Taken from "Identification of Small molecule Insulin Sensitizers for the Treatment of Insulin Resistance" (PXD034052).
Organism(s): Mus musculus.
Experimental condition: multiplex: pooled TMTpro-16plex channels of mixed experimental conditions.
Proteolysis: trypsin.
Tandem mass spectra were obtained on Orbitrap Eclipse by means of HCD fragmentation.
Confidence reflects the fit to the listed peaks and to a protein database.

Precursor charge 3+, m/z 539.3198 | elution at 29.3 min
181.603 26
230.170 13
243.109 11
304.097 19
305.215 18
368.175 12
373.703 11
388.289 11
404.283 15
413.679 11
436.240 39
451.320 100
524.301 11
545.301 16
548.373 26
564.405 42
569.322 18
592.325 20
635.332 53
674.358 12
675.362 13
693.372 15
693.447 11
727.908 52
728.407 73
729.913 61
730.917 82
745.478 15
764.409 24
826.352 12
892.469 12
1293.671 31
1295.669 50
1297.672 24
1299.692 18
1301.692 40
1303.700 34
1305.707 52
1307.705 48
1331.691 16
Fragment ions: -
Sequences that fit: no reliable match